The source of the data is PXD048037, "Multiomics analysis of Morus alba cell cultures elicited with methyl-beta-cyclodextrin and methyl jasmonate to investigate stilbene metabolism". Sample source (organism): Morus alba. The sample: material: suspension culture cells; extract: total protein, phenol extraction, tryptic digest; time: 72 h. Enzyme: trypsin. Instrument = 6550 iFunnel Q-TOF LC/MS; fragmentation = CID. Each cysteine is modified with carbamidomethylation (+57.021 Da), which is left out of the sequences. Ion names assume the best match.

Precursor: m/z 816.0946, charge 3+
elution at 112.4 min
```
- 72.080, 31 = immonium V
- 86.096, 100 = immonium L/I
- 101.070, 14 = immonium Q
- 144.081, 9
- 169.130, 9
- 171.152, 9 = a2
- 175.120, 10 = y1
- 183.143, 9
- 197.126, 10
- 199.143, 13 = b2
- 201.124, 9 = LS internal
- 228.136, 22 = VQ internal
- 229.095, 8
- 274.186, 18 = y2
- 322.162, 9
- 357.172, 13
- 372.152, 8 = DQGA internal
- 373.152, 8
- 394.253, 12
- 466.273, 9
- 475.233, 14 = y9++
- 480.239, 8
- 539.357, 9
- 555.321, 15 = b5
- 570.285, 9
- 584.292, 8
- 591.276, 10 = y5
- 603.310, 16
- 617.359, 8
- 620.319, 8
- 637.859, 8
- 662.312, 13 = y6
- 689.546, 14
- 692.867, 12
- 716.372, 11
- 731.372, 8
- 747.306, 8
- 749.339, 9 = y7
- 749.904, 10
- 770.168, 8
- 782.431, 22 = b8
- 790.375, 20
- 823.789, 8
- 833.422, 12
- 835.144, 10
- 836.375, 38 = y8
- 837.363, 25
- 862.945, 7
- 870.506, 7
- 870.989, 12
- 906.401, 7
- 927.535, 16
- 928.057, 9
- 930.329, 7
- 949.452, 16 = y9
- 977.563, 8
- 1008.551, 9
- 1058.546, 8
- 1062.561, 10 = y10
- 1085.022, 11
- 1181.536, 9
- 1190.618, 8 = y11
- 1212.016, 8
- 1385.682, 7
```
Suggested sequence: VVIDQGAVPMFVQLLSSASDDVR, very high
Error: +1.9 ppm
Cleavages seen: 12 of 22
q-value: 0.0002